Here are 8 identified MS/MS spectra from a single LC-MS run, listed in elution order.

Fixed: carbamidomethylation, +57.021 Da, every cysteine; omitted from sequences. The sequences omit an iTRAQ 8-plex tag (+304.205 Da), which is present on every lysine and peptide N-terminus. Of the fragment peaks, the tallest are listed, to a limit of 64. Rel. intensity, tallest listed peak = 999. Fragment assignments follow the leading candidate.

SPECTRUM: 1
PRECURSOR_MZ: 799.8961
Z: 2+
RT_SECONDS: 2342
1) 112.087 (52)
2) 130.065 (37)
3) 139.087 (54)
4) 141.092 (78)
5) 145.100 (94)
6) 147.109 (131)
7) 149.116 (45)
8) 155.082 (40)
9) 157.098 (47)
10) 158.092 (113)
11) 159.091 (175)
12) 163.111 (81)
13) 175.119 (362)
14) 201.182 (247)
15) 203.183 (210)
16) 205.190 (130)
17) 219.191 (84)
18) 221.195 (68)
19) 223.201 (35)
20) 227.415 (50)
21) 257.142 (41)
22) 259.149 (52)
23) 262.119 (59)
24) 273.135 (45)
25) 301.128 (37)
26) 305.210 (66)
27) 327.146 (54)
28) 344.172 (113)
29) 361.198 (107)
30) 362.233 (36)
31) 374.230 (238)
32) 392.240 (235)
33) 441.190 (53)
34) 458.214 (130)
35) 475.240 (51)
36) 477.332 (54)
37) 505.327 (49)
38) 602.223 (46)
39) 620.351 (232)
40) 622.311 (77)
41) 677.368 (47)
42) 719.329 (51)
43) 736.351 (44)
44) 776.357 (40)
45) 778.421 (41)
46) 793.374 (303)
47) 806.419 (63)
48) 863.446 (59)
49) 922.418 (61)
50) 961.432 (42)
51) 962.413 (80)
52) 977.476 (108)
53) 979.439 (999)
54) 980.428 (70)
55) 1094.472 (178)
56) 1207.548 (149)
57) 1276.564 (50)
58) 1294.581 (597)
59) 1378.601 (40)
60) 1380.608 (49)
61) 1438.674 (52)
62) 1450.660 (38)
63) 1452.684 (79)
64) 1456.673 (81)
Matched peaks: 175.119 = y(1), 361.198 = y(2), 475.240 = y(3), 622.311 = y(4), 736.351 = y(5), 793.374 = y(6), 922.418 = y(7), 979.439 = y(8), 1094.472 = y(9), 1207.548 = y(10), 392.240 = b(1), 505.327 = b(2), 620.351 = b(3), 677.368 = b(4), 806.419 = b(5), 863.446 = b(6), 977.476 = b(7), 158.092 = y(1)-NH3, 344.172 = y(2)-NH3, 458.214 = y(3)-NH3, 719.329 = y(5)-NH3, 776.357 = y(6)-NH3, 961.432 = y(8)-H2O, 962.413 = y(8)-NH3, 477.332 = a(2), 778.421 = a(5), 262.119 = internal NF, 273.135 = internal NW-CO, 301.128 = internal NW, 112.087 = imm(R-NH3), 159.091 = imm(W), 305.210 = cleaved tag
Interpretation: SLDGEGNFNWR (confidence 99%)

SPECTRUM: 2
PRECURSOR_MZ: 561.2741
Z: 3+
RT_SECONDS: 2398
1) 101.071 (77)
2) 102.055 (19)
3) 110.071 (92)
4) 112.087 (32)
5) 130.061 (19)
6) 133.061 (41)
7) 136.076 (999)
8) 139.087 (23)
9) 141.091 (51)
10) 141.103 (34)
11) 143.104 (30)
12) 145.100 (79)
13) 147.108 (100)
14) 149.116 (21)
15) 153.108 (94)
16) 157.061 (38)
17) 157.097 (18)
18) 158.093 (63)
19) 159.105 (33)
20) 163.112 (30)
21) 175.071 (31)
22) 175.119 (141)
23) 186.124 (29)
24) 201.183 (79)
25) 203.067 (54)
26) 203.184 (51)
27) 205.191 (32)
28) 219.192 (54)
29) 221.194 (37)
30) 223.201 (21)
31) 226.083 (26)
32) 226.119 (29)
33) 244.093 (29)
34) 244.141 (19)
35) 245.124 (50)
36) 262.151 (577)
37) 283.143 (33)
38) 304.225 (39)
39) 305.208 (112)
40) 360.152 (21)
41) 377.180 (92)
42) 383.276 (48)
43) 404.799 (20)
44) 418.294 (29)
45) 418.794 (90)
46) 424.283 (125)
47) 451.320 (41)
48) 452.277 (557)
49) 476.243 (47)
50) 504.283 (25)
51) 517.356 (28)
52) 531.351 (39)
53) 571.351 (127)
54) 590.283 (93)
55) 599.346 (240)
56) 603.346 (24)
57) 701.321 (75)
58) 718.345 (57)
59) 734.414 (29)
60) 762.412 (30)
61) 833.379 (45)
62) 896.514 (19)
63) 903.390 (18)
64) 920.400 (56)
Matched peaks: 175.119 = y(1), 262.151 = y(2), 377.180 = y(3), 476.243 = y(4), 590.283 = y(5), 718.345 = y(6), 833.379 = y(7), 920.400 = y(8), 452.277 = b(1), 599.346 = b(2), 762.412 = b(3), 158.093 = y(1)-NH3, 244.141 = y(2)-H2O, 245.124 = y(2)-NH3, 360.152 = y(3)-NH3, 701.321 = y(6)-NH3, 903.390 = y(8)-NH3, 424.283 = a(1), 571.351 = a(2), 734.414 = a(3), 175.071 = internal SD-CO, 203.067 = internal SD, 244.093 = internal DQ, 101.071 = imm(Q), 112.087 = imm(R-NH3), 136.076 = imm(Y), 305.208 = cleaved tag
Interpretation: FFYSDQNVDSR (confidence 99%)

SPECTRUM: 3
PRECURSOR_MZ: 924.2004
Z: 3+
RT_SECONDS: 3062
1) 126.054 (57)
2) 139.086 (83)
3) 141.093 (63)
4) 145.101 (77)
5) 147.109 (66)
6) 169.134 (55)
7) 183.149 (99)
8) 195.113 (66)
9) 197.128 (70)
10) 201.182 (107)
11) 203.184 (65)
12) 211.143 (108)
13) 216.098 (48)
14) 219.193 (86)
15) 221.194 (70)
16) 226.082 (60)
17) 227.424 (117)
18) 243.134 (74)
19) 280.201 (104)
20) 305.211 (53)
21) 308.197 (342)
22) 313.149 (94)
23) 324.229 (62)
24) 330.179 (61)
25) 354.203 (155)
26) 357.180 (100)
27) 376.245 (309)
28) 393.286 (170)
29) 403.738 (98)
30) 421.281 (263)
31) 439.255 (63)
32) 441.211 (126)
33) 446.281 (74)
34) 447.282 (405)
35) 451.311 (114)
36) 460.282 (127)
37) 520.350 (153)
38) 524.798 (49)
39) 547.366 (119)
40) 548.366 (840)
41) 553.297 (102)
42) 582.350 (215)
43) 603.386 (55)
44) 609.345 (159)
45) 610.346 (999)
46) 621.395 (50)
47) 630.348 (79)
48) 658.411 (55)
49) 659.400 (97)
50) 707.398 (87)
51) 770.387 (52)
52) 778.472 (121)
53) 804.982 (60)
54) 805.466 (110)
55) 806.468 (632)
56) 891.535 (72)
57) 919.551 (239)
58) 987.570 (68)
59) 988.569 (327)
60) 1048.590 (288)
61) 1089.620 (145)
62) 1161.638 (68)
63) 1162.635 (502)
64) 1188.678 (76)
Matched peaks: 451.311 = y(1), 548.366 = y(2), 988.569 = y(6), 1089.620 = y(7), 1188.678 = y(8), 804.982 = y(12)(2+), 376.245 = b(1), 447.282 = b(2), 610.346 = b(3), 707.398 = b(4), 806.468 = b(5), 919.551 = b(6), 1048.590 = b(7), 1162.635 = b(8), 658.411 = y(3)-H2O, 659.400 = y(3)-NH3, 582.350 = a(3), 778.472 = a(5), 169.134 = internal PV-CO, 183.149 = internal PL-CO, 195.113 = internal PP, 197.128 = internal PV, 211.143 = internal PL, 216.098 = internal SQ, 243.134 = internal LE, 308.197 = internal PPL, 313.149 = internal PSQ, 421.281 = internal PPLI, 439.255 = internal PVLE, 520.350 = internal PPLIV, 553.297 = internal PVLEN, 621.395 = internal PPLIVT, 305.211 = cleaved tag
Interpretation: AAYPVLENPPLIVTPSQQPK (confidence 99%)

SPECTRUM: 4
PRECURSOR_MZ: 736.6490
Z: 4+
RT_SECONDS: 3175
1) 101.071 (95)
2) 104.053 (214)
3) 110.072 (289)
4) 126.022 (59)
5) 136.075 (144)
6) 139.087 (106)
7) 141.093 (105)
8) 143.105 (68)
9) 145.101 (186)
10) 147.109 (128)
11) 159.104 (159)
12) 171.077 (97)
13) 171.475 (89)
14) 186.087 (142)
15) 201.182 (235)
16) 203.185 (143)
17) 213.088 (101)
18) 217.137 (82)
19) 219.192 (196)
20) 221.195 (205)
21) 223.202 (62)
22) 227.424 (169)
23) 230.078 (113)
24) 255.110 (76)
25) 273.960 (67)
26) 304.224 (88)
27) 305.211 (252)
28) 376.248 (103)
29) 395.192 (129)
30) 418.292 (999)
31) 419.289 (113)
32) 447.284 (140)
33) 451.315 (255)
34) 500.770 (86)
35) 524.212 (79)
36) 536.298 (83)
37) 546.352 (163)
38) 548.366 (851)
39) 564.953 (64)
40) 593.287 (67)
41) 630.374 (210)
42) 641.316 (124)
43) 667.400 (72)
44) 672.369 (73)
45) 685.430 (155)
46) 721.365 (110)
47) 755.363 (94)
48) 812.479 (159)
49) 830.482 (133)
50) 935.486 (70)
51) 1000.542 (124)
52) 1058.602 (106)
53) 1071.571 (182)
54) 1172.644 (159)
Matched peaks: 451.315 = y(1), 548.366 = y(2), 685.430 = y(3), 1000.542 = y(6), 500.770 = y(6)(2+), 1071.571 = y(7), 536.298 = y(7)(2+), 418.292 = b(1), 630.374 = b(3), 830.482 = b(5), 1058.602 = b(7), 1172.644 = b(8), 812.479 = b(5)-H2O, 186.087 = internal GQ, 213.088 = internal PD, 230.078 = internal DN, 641.316 = internal PDLSLD, 101.071 = imm(Q), 104.053 = imm(M), 110.072 = imm(H), 305.211 = cleaved tag
Interpretation: LPDLSLDNMIGQSAIAGEEHPK (confidence 90%)

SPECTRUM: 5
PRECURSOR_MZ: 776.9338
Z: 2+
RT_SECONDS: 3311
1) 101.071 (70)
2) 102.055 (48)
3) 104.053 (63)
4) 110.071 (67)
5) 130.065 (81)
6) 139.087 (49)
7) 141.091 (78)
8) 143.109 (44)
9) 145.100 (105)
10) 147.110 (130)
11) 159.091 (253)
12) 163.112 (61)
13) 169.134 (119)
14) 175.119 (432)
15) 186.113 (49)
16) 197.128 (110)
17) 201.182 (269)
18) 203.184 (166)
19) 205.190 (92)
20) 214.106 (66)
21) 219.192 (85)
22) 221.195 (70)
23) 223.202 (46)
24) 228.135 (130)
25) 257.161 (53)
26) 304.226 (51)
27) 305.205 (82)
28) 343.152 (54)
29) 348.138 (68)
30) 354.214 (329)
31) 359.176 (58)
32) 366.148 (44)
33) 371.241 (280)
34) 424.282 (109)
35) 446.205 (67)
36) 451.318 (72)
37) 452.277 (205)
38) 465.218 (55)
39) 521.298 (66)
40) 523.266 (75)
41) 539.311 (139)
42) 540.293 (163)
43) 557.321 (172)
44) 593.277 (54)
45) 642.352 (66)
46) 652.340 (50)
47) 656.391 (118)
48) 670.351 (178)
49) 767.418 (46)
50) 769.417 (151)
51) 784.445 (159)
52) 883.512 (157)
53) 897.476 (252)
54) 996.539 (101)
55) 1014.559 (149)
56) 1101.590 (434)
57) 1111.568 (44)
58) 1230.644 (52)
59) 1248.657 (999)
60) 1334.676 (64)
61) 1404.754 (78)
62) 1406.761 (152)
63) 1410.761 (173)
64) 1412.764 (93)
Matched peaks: 175.119 = y(1), 371.241 = y(3), 557.321 = y(4), 656.391 = y(5), 784.445 = y(6), 883.512 = y(7), 1014.559 = y(8), 1101.590 = y(9), 452.277 = b(1), 539.311 = b(2), 670.351 = b(3), 769.417 = b(4), 897.476 = b(5), 996.539 = b(6), 257.161 = y(2)-NH3, 354.214 = y(3)-NH3, 540.293 = y(4)-NH3, 767.418 = y(6)-NH3, 521.298 = b(2)-H2O, 652.340 = b(3)-H2O, 424.282 = a(1), 642.352 = a(3), 169.134 = internal PV-CO, 197.128 = internal PV, 228.135 = internal VQ, 359.176 = internal MVQ, 446.205 = internal SMVQ, 101.071 = imm(Q), 104.053 = imm(M), 159.091 = imm(W)
Interpretation: FSMVQVWPVR (confidence 99%)

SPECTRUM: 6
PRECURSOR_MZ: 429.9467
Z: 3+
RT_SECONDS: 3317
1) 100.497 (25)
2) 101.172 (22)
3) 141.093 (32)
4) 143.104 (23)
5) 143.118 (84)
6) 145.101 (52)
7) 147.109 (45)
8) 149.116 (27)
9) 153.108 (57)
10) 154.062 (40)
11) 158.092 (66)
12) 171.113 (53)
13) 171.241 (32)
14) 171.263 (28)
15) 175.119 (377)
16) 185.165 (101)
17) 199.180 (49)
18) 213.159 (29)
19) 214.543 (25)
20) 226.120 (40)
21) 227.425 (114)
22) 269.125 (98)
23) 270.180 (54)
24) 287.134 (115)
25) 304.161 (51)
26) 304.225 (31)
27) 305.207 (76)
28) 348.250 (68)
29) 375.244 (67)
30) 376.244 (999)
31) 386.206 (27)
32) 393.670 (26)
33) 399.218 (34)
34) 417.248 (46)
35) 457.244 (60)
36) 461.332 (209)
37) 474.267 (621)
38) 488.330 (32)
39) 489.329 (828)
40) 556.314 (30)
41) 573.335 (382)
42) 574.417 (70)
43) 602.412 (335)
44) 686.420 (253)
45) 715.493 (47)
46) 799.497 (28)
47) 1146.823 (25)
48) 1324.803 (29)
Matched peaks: 175.119 = y(1), 304.161 = y(2), 417.248 = y(3), 474.267 = y(4), 573.335 = y(5), 686.420 = y(6), 799.497 = y(7), 376.244 = b(1), 489.329 = b(2), 602.412 = b(3), 715.493 = b(4), 158.092 = y(1)-NH3, 287.134 = y(2)-NH3, 457.244 = y(4)-NH3, 556.314 = y(5)-NH3, 348.250 = a(1), 461.332 = a(2), 574.417 = a(3), 143.118 = internal GL-CO, 171.113 = internal GL, 185.165 = internal LV-CO, 213.159 = internal LV, 270.180 = internal LVG
Interpretation: ALILVGLER (confidence 99%)

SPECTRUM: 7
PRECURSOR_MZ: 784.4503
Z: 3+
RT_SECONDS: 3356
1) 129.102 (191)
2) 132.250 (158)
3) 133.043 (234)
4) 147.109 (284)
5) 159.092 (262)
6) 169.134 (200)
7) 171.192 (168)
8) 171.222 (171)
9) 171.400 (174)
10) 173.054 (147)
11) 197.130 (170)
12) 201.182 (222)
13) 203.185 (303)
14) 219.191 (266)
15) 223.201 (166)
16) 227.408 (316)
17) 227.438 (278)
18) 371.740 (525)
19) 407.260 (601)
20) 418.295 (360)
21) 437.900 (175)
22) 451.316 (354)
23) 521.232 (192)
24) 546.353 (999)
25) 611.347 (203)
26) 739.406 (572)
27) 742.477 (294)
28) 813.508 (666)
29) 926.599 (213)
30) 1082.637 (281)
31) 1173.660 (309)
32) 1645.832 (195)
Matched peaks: 451.316 = y(1), 611.347 = y(2), 739.406 = y(4), 418.295 = b(1), 546.353 = b(2), 742.477 = b(4), 813.508 = b(5), 926.599 = b(6), 1173.660 = b(8), 169.134 = internal PV-CO, 197.130 = internal PV, 133.043 = imm(C(cam))
Interpretation: LQPVALSCVLNIGACK (confidence 99%)

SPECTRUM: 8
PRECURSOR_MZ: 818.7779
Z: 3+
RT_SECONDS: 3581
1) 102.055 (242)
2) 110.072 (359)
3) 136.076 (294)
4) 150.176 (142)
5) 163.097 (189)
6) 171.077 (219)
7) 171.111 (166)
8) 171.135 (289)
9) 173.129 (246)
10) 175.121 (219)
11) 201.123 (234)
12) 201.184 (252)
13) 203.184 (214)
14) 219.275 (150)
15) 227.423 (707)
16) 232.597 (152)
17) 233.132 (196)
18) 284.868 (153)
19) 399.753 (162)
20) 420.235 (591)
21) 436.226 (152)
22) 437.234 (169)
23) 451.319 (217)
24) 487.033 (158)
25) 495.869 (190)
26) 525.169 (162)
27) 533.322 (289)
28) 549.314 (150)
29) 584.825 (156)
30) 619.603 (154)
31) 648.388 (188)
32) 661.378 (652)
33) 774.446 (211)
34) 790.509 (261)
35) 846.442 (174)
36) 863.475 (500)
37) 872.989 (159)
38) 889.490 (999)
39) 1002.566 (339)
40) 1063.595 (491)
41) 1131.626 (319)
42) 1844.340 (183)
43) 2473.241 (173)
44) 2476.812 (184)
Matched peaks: 175.121 = y(1), 436.226 = y(3), 549.314 = y(4), 648.388 = y(5), 863.475 = y(7), 1063.595 = y(9), 420.235 = b(1), 533.322 = b(2), 661.378 = b(3), 889.490 = b(5), 1002.566 = b(6), 1131.626 = b(7), 846.442 = y(7)-NH3, 173.129 = internal TV-CO, 201.123 = internal TV, 102.055 = imm(E)
Interpretation: DIQLDLEM[Oxidation]ITVNTVINFR (confidence 99%)

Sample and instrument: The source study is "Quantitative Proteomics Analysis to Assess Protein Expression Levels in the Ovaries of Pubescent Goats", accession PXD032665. The sample derives from Capra hircus. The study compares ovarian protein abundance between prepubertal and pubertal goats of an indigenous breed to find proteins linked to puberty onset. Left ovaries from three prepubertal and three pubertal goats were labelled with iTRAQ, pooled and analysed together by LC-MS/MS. The sample: strain: Anhui white goat; material: ovary; itraq mix: prepubertal and pubertal ovaries. Proteolysis: trypsin. These spectra were measured on Q Exactive HF.